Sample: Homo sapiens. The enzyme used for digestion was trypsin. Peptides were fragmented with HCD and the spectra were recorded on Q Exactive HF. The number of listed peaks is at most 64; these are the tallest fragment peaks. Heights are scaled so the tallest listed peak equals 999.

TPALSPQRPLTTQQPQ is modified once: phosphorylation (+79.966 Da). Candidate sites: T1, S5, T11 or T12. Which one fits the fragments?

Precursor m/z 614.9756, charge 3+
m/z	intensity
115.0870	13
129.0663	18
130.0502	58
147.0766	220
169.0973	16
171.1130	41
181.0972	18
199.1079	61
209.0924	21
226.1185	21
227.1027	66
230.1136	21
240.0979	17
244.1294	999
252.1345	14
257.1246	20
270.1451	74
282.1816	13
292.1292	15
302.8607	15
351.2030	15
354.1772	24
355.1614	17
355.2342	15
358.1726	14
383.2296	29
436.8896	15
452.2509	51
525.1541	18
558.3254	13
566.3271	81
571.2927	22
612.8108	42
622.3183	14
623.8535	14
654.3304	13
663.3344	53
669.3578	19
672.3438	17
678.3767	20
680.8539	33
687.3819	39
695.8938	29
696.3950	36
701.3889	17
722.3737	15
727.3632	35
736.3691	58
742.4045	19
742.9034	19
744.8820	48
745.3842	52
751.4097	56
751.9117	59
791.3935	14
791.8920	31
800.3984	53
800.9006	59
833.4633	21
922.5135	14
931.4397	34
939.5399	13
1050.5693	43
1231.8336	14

The observation of b(2) at 199.1079, b(3) at 270.1451 and b(4) at 383.2296 is consistent with S5 and inconsistent with T1. A modification at S5 accounts for b(10)^2 at 571.2927 and b(8) at 931.4397, whereas one at T11 does not. Agreement with b(10)^2 at 571.2927 and b(8) at 931.4397 is found for S5 but not for T12. The site is S5, and the peptide is written TPALS(ph)PQRPLTTQQPQ.

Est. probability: 99%
Identified fragments: y(1)-18 129.07, y(1)-17 130.05, y(1) 147.08, internal-PA 169.10, a(2) 171.11, b(2)-18 181.10, b(2) 199.11, y(2)-18 226.12, y(2)-17 227.10, internal-TQ 230.11, y(2) 244.13, b(3)-18 252.13, internal-QQ 257.12, b(3) 270.15, internal-PAL 282.18, y(3)-18 354.18, y(3)-17 355.16, a(4) 355.23, internal-TQQ 358.17, b(4) 383.23, b(5)-98 452.25, b(10)^2 571.29, b(11)-18^2 612.81, b(12)-18^2 663.33, internal-PLTTQQ 669.36, b(12)^2 672.34, b(13)-98^2 687.38, b(13)-18^2 727.36, b(13)^2 736.37, b(14)-98^2 751.41, b(14)-98^2 iso1 751.91, b(14)-18^2 791.39, b(14)-17^2 791.89, b(14)^2 800.40, b(14)^2 iso1 800.90, b(8)-98 833.46, b(8) 931.44, y(9)-18 1050.57